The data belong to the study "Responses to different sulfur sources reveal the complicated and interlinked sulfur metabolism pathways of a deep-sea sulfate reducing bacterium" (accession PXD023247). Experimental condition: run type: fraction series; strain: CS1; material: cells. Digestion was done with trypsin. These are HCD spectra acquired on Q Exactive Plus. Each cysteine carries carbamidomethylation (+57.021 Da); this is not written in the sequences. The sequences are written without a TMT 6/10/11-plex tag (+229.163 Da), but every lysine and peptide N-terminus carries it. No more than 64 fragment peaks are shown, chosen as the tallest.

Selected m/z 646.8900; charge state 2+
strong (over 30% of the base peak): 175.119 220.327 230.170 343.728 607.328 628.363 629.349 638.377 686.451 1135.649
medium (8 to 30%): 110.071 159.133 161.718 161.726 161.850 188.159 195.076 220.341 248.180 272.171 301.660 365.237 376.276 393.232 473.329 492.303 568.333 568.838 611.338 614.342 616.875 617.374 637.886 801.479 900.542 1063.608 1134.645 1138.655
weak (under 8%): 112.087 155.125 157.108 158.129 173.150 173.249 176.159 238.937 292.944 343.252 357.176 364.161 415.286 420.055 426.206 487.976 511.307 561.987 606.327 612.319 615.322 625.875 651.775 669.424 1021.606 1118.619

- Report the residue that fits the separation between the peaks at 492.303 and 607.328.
  With a residue mass of 115.027, aspartate (D) matches the gap of 115.025.

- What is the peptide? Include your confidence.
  {"YVDGKPR": "good"}

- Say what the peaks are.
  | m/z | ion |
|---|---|
| 112.087 | immonium R-NH3 |
| 157.108 | y1-H2O |
| 175.119 | y1 |
| 230.170 | intact tag |
| 272.171 | y2 |
| 343.728 | y4^2 |
| 365.237 | a1 |
| 393.232 | b1 |
| 415.286 | GK internal |
| 492.303 | b2 |
| 511.307 | b5^2 |
| 607.328 | b3 |
| 637.886 | prec-H2O^2 |
| 638.377 | prec-NH3^2 |
| 669.424 | y4-NH3 |
| 686.451 | y4 |
| 801.479 | y5 |
| 900.542 | y6 |
| 1021.606 | b5 |

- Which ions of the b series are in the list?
  b1, b2, b3 and b5.

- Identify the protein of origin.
  Beta-phosphoglucomutase (DQK91_13155, A0A6P1ZF19), residues 59 to 65.

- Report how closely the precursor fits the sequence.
  We calculate m/z 646.8900, so the error is 0.0 ppm.